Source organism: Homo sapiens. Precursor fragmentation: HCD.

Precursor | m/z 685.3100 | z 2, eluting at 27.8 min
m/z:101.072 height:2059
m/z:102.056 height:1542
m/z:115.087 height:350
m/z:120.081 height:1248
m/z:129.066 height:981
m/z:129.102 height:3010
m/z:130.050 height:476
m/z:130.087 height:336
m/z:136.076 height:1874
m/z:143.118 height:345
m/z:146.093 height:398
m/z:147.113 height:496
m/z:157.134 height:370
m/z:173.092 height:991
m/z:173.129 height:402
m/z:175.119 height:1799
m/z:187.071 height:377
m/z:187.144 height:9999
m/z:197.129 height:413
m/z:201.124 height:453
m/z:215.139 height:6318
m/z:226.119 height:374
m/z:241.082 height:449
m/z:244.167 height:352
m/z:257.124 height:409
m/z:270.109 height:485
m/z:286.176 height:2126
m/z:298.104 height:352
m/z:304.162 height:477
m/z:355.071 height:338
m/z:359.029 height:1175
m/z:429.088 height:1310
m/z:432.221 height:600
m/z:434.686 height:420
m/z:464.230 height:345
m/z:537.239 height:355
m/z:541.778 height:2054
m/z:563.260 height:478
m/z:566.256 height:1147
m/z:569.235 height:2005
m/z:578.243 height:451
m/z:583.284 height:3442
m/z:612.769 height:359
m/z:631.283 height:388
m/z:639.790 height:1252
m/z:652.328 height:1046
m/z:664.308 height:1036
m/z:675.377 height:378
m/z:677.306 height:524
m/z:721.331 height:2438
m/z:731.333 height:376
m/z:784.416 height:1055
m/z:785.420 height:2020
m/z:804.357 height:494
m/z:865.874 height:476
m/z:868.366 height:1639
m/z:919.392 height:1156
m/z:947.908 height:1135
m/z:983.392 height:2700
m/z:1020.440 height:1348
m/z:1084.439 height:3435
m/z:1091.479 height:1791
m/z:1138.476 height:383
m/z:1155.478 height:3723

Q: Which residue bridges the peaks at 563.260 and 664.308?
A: The gap comes to 101.048. The residue that fits is threonine (T), residue mass 101.048.

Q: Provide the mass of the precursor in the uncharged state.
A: Neutral mass: 1368.605 Da; formula: (m/z − 1.00728) × 2.

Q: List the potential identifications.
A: TLATDM[Oxidation]GTMQER 0.99

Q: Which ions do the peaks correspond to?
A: immonium Q 101.072 | immonium E 102.056 | int(AT) 173.092 | y1 175.119 | a2 187.144 | b2-H2O 197.129 | b2 215.139 | b3 286.176 | y2 304.162 | y3 432.221 | y7^2+ 434.686 | y4 563.260 | y10-H2O^2+ 569.235 | y10^2+ 578.243 | y5 664.308 | y6 721.331 | y7 868.366 | y8-CH4SO 919.392 | y8 983.392 | y9-CH4SO 1020.440 | y9 1084.439 | y10-CH4SO 1091.479 | y10 1155.478

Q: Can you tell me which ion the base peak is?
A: You are looking at a2 at m/z 187.144, which corresponds to the first 2 residues (TL), charge 1+, minus CO.

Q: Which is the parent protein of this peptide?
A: ATP synthase F(1) complex subunit beta, mitochondrial (ATP5F1B, P06576), residues 334 to 345.

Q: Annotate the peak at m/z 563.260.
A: That peak, m/z 563.260, is y4: the last 4 residues (MQER), charge 1+.